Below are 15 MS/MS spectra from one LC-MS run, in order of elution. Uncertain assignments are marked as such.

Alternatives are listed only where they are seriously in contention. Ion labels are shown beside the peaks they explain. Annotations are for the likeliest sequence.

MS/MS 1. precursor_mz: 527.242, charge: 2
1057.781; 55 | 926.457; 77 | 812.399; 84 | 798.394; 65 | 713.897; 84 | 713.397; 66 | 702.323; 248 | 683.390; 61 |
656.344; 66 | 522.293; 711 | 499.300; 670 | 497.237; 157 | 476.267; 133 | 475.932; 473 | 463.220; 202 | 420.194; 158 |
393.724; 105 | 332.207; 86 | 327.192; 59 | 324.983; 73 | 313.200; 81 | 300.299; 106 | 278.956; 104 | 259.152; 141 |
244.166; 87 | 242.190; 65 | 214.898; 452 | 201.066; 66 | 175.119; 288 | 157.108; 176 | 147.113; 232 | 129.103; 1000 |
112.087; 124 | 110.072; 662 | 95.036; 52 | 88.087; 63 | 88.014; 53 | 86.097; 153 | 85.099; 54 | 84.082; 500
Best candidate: not identified

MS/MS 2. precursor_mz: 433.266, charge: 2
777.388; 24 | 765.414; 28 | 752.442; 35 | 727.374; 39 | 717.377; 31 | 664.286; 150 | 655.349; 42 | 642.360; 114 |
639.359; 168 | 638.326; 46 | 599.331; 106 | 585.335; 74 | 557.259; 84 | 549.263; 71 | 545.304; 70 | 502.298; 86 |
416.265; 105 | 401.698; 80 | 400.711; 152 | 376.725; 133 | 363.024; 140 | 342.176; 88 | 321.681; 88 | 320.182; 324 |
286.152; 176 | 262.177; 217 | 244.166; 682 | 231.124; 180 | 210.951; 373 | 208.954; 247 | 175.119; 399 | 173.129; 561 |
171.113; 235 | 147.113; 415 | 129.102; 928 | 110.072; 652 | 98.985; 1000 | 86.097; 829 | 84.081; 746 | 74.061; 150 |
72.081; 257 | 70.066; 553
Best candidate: unidentified

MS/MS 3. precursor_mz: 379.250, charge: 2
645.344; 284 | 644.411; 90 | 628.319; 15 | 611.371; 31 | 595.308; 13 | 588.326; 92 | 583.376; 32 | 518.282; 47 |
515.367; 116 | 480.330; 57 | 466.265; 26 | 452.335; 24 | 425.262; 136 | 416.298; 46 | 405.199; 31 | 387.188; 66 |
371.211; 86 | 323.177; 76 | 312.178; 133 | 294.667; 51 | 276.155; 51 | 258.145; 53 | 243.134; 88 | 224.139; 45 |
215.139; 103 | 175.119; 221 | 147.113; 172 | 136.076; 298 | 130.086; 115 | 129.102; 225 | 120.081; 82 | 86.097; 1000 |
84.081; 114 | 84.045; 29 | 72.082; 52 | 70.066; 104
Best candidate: not identified

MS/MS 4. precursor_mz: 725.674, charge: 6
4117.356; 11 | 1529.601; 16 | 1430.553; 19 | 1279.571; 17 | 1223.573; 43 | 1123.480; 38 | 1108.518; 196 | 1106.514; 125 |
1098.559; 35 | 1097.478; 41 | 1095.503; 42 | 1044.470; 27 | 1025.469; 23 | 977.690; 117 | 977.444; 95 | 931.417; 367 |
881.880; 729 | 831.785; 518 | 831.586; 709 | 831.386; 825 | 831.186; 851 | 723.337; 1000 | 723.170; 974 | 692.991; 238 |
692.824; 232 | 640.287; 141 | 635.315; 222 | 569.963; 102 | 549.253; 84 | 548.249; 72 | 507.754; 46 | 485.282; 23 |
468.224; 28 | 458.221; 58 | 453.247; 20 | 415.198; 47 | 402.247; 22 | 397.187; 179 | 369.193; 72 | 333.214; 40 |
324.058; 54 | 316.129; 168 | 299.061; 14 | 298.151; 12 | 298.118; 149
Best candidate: unassigned

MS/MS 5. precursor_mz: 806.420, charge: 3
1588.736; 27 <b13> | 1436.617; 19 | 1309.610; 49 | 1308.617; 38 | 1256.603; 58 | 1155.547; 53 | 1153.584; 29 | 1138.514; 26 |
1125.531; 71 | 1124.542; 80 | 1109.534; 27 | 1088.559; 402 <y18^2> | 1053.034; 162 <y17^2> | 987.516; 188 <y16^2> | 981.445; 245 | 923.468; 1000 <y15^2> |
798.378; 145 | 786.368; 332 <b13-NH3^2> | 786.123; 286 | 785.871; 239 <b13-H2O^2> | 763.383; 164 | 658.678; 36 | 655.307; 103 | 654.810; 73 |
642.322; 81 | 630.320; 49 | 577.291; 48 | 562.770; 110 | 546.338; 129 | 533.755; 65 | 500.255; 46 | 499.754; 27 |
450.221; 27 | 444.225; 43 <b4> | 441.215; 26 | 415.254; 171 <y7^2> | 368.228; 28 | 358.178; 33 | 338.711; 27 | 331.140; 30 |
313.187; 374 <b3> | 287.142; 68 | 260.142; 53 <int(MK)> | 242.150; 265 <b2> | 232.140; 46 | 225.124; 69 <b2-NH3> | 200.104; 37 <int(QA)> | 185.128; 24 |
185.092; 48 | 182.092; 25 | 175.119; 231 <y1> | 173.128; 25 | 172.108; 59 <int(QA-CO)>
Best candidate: IQAMKPMTKEEWDARQSVIR (fairly high)
Backbone bonds with an ion: 6 of 19
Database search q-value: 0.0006
Organism: Mus musculus
Order taken from the database: I1-Q2, P6-D13, A14-I19

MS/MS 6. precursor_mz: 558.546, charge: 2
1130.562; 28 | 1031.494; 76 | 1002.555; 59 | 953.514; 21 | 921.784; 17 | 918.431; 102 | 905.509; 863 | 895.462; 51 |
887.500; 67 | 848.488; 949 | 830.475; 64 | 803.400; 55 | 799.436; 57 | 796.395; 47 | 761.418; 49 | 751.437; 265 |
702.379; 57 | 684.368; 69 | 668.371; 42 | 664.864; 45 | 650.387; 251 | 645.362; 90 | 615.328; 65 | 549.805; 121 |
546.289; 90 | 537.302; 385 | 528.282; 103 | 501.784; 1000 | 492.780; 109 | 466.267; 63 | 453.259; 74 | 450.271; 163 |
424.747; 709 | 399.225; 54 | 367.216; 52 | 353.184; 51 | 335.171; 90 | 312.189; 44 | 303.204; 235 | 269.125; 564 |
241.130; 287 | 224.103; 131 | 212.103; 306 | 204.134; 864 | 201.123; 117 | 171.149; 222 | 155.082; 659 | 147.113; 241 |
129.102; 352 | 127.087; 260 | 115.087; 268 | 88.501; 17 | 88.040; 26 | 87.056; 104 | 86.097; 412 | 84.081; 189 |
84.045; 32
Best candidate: no reliable match
Part of the spectrum fits: GGPGPTLSFVGK, charge 2, m/z 558.81; its peaks: y1 147.113, y2 204.134, b3 212.103, b4 269.125, y3 303.204, y4 450.271, y5 537.302, y6 650.387, y7 751.437, y8 848.488, y9 905.509, y10 1002.555

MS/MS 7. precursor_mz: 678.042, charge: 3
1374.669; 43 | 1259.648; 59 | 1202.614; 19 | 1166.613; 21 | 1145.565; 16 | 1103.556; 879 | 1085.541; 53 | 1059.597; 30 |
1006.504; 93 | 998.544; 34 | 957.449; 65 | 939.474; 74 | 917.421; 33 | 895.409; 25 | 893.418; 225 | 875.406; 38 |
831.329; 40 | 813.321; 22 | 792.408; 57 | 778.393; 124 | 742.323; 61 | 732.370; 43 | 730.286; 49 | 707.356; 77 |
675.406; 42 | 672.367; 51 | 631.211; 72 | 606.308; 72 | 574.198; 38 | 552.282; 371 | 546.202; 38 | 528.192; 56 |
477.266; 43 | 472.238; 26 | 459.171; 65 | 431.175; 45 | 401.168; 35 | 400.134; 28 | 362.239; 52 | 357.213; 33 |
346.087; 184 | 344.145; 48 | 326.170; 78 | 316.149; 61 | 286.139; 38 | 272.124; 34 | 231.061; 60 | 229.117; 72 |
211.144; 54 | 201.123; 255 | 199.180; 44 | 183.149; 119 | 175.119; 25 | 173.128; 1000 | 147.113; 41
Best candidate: none found
Part of the spectrum fits: SLDDDLDGVPLDATEDSKK, charge 3, m/z 678.32; its peaks: y1 147.113, b2 201.123, b3 316.149, y3 362.239, b4 431.175, y4 477.266, b5 546.202, y5 606.308, y6 707.356, y7 778.393, y8 893.418, y9 1006.504, y10 1103.556, y12 1259.648, y13 1374.669

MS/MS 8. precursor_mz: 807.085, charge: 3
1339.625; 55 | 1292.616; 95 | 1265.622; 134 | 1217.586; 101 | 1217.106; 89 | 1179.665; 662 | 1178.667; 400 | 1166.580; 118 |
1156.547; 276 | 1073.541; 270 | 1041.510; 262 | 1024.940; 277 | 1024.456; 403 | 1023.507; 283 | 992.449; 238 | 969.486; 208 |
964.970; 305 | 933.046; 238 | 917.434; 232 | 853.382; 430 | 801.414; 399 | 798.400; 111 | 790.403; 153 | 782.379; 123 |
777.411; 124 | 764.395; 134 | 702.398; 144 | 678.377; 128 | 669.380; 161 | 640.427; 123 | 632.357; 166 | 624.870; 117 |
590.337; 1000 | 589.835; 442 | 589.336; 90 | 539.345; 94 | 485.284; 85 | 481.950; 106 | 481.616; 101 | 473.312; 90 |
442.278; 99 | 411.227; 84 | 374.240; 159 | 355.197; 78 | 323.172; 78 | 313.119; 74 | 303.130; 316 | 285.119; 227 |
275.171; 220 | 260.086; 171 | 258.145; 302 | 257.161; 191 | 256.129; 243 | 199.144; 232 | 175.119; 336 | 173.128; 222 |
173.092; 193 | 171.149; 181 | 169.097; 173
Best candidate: not identified

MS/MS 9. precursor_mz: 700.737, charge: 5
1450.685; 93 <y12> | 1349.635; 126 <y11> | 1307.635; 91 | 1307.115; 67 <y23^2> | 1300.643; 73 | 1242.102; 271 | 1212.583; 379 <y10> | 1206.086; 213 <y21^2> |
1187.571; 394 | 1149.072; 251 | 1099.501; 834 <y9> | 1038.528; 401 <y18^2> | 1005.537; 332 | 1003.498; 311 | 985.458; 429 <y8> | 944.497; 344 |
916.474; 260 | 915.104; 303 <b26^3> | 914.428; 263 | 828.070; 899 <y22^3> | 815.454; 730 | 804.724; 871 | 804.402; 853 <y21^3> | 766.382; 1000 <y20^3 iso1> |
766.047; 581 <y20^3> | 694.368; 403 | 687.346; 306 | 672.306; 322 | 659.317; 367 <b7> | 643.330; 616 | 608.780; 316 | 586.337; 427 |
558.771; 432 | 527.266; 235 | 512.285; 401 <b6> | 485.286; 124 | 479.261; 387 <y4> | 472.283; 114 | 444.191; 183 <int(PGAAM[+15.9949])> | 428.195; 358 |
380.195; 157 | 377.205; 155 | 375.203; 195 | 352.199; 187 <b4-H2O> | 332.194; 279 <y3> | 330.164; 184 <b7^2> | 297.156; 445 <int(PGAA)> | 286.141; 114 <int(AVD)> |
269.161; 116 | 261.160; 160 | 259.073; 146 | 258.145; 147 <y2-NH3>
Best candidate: SKPGAAM[+15.9949]VEMADGYAVDRAITHLNNNFMFGQK (medium); else SKPGAAMVEM[+15.9949]ADGYAVDRAITHLNNNFMFGQK (very low)
Organism: Mus musculus

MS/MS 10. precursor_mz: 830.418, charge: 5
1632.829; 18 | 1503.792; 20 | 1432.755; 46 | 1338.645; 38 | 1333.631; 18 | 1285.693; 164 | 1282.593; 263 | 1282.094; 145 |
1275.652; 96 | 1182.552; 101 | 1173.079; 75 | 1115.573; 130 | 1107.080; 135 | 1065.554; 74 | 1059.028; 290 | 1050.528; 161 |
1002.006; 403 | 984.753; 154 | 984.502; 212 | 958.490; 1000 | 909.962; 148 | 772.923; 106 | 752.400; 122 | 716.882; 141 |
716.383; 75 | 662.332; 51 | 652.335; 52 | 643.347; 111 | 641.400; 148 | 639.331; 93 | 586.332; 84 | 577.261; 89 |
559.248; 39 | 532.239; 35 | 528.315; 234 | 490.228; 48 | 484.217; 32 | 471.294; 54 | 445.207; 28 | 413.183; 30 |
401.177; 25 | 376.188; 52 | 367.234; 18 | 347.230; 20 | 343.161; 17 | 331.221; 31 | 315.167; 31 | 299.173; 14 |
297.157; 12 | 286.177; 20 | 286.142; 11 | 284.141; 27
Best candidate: unassigned
Part of the spectrum fits: FDLNSPWEAFPAYRQPPESLK, charge 3, m/z 831.41; its peaks: y3 347.230, b3 376.188, b4 490.228, b5 577.261, y11 1285.693, y12 1432.755, y13 1503.792, y14 1632.829

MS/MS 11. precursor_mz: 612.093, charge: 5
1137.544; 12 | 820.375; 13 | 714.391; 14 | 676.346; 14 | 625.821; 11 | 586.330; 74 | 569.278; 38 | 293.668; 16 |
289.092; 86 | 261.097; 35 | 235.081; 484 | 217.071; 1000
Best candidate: no confident match

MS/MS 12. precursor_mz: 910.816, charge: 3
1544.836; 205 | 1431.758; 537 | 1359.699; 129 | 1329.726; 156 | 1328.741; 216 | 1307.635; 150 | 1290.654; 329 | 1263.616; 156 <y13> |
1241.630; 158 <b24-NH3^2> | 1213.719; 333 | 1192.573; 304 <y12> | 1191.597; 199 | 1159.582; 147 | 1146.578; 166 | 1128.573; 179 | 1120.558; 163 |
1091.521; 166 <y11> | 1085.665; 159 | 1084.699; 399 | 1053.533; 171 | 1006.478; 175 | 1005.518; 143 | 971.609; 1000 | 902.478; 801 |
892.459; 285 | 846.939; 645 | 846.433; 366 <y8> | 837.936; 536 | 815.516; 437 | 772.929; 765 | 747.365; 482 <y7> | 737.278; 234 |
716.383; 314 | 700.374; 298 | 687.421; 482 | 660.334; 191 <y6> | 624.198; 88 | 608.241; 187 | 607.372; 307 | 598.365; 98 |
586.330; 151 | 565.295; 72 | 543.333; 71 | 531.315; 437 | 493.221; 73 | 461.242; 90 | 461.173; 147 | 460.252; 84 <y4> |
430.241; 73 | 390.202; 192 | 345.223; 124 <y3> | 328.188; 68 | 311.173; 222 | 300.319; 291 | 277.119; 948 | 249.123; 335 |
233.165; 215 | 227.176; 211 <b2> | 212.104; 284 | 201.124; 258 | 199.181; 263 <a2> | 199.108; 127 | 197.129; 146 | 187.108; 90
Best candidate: ILPISETKEITELATCAAVSEADIGR (fairly high)
Backbone bonds with an ion: 9 of 25
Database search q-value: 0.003
Organism: Mus musculus
Order taken from the database: P3-L13, C16-A18, E21-A22, I24-R26

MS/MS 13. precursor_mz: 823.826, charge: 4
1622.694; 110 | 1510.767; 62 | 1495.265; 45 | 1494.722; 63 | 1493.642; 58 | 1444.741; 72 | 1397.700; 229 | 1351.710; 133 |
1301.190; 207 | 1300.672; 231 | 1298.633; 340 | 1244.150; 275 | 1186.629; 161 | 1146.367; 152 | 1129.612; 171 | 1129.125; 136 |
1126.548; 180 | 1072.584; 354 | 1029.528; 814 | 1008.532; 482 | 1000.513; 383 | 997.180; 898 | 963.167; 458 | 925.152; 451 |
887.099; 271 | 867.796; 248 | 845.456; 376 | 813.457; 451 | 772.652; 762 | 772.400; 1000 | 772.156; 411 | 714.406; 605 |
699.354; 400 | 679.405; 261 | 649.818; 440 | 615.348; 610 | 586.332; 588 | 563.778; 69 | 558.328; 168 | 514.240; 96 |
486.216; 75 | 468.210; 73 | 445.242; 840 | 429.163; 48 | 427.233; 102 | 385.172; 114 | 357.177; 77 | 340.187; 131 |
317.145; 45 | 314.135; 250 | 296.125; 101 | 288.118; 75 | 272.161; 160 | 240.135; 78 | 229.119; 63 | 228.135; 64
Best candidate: none found

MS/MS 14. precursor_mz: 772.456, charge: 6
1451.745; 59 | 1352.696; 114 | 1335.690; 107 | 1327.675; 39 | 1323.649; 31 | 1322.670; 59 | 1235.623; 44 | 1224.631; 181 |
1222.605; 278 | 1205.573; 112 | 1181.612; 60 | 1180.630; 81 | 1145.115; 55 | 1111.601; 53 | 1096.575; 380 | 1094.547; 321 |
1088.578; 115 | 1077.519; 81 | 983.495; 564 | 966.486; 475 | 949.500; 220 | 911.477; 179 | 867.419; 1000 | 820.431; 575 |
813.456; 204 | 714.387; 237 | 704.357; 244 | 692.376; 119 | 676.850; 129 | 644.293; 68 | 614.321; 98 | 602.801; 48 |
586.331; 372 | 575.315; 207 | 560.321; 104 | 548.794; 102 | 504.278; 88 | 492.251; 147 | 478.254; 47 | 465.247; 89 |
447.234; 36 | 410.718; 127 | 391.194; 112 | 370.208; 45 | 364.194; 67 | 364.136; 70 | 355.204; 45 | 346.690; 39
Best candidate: unidentified

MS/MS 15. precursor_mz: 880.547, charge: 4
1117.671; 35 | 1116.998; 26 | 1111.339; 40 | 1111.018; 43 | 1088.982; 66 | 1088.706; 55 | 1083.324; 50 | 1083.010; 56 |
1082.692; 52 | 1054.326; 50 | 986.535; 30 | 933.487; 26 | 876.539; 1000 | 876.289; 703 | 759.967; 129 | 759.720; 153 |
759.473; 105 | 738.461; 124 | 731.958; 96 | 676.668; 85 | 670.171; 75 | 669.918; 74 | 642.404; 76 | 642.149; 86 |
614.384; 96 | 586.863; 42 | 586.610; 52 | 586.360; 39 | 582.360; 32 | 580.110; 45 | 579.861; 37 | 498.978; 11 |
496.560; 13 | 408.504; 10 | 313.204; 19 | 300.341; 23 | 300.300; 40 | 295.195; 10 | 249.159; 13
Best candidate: unassigned

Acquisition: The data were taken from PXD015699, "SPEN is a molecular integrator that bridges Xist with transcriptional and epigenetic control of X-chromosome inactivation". The sample is from Mus musculus. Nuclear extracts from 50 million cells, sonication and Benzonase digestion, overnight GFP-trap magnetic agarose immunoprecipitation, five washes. Sample conditions: material: nuclear extract; extract: GFP-trap immunoprecipitate. Proteins were digested with trypsin. Mass spectrometer: Q Exactive HF-X. Fragmentation method: HCD.